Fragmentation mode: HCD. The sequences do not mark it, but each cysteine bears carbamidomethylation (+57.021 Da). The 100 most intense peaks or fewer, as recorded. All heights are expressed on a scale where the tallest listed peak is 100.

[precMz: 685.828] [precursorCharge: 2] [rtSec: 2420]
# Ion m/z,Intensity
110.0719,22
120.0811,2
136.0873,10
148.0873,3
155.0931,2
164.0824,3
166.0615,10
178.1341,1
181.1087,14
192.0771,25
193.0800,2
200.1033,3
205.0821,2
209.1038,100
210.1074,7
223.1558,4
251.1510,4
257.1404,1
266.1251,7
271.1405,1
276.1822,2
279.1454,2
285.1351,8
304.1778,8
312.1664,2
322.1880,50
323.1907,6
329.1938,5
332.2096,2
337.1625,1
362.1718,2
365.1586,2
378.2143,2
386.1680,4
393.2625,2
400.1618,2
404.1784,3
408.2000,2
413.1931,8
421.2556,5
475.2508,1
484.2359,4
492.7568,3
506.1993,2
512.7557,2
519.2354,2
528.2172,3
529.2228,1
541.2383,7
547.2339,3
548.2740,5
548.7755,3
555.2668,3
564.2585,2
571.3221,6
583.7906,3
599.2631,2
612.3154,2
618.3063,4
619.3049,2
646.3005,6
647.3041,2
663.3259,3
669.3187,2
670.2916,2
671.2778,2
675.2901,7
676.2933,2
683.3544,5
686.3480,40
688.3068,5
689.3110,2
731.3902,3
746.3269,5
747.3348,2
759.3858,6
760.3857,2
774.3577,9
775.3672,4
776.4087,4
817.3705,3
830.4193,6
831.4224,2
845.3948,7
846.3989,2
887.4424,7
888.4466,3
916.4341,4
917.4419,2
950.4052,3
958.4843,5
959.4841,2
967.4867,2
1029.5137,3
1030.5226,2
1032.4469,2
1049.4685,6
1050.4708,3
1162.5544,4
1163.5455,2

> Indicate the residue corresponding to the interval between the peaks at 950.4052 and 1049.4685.
Peak-to-peak difference 99.0633; matches valine (V), residue mass 99.0684.

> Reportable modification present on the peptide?
None to report.

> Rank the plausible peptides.
AHIVFDFHQAAD (confidence 0.99)

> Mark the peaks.
205.0821  y2
404.1784  y4
541.2383  y5
688.3068  y6
950.4052  y8
1049.4685  y9
1162.5544  y10
209.1038  b2
322.1880  b3
421.2556  b4
683.3544  b6
830.4193  b7
967.4867  b8
548.2740  b9 2+
583.7906  b10 2+
386.1680  y4-H2O
670.2916  y6-H2O
671.2778  y6-NH3
1032.4469  y9-NH3
304.1778  b3-H2O
181.1087  a2
393.2625  a4
200.1033  internal-QA
223.1558  internal-HI-CO
251.1510  internal-HI
257.1404  internal-FH-CO
266.1251  internal-HQ
271.1405  internal-QAA
285.1351  internal-FH
337.1625  internal-HQA
362.1718  internal-VFD
400.1618  internal-DFH
408.2000  internal-HQAA
413.1931  internal-FHQ
528.2172  internal-DFHQ
547.2339  internal-FDFH
110.0719  Imm-H
120.0811  Imm-F
210.1074  b2 13C
323.1907  b3 13C
529.2228  internal-DFHQ 13C
548.7755  b9 2+ 13C
689.3110  y6 13C
831.4224  b7 13C
1050.4708  y9 13C